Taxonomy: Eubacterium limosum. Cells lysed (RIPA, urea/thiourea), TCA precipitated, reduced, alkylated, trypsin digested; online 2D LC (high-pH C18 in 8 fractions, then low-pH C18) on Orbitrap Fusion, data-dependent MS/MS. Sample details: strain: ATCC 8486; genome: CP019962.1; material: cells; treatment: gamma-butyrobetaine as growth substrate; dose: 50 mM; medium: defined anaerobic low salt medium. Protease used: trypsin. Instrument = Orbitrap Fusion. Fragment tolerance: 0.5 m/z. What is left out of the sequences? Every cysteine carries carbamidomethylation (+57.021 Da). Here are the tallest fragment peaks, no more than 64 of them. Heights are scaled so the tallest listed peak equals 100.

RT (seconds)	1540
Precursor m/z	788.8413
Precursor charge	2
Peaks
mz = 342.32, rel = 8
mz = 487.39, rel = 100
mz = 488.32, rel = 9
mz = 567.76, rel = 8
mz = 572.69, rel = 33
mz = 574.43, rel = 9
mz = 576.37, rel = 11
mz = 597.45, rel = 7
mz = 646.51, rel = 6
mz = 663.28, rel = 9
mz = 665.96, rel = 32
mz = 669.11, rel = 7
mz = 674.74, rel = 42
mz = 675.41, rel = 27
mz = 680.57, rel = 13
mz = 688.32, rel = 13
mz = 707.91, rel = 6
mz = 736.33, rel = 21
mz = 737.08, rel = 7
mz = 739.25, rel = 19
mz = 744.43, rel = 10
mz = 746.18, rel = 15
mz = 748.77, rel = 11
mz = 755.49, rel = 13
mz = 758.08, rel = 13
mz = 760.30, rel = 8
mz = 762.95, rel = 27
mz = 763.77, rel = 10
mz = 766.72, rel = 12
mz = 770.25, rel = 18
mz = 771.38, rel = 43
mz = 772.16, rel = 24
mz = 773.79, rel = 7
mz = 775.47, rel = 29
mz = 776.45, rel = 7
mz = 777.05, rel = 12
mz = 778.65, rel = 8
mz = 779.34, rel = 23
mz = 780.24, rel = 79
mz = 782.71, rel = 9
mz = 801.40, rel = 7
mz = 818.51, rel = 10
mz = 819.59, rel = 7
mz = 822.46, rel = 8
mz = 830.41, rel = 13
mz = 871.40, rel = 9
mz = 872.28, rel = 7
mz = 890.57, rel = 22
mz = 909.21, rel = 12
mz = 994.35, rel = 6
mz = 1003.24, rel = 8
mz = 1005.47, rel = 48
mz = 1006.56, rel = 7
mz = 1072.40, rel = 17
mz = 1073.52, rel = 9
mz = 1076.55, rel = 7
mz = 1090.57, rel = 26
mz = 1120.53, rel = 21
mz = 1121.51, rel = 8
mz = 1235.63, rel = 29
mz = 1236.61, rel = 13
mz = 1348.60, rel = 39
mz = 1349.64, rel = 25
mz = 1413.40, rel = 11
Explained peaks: 487.39: y4, 574.43: y5, 688.32: y6, 775.47: y7, 890.57: y8, 1005.47: y9, 1120.53: y10, 1235.63: y11, 1348.60: y12, 674.74: y12(2+), 342.32: b3, 1090.57: b10, 665.96: y12-H2O(2+), 871.40: b8-H2O, 780.24: p-H2O(2+), 488.32: y4 isotope, 776.45: y7 isotope, 1006.56: y9 isotope, 1121.51: y10 isotope, 1236.61: y11 isotope, 1349.64: y12 isotope
ID: VELDDN(deam)DSNSPGWK
Probability correct: 98%
Cleavages seen: 9 of 13 | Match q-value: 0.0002 | From protein: Proline--tRNA ligase (proS, A0AAC9W351) | Protein's organism: Eubacterium limosum | Neutral mass: 1575.668 Da